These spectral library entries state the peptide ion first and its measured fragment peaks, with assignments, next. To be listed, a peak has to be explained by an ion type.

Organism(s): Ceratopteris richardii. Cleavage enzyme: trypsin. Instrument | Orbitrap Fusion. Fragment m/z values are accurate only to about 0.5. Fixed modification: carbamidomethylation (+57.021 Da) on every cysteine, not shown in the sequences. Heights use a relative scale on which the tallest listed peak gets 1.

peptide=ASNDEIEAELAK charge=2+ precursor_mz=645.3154
331.18 | 0.23 [y3]
388.14 | 0.12 [b4]
460.32 | 0.20 [y4]
500.22 | 0.20 [b5-NH3 or y9-H2O++]
531.32 | 0.36 [y5]
532.38 | 0.16 [y5 isotope]
566.31 | 0.79 [y10++]
630.22 | 0.43 [b6]
631.08 | 0.15 [b6 isotope]
636.07 | 1.00 [prec-H2O++]
660.30 | 1.00 [y6]
661.32 | 0.36 [y6 isotope]
759.20 | 0.26 [b7]
773.40 | 0.87 [y7]
774.32 | 0.40 [y7 isotope]
830.22 | 0.19 [b8]
902.46 | 0.39 [y8]
942.35 | 0.14 [b9-NH3]
959.21 | 0.26 [b9]
1017.43 | 0.38 [y9]
1018.34 | 0.21 [y9 isotope]
1131.45 | 0.20 [y10]
1143.42 | 0.23 [b11]
1144.37 | 0.12 [b11 isotope]
Chance of being right: 99%